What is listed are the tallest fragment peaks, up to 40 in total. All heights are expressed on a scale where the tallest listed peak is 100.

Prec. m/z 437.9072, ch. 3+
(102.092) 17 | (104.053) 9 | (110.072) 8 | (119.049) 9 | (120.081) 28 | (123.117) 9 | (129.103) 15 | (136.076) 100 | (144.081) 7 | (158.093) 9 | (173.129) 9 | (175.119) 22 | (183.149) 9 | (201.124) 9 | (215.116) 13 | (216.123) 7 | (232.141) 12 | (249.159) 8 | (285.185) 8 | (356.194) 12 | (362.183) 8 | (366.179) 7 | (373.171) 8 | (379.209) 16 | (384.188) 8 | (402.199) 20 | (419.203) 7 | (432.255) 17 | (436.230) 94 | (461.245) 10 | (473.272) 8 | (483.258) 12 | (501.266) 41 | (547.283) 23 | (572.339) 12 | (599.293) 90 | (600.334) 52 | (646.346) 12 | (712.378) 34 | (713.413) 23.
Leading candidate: KGTDVVLYGFGR
P(correct): 0.99
Formula: C60H94N16O17 | Precursor error: +1.1 ppm | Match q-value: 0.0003 | Neutral mass: 1310.700 Da
What each peak is:
120.081: F immonium
136.076: Y immonium
158.093: y1-17
175.119: y1
215.116: y2-17
232.141: y2
362.183: y3-17
373.171: internal-GTDV
379.209: y3
384.188: b4-18
402.199: b4
419.203: y4-17
436.230: y4
473.272: a5
483.258: b5-18
501.266: b5
572.339: a6
599.293: y5
600.334: b6
712.378: y6
713.413: b7

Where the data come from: For digestion, trypsin was used.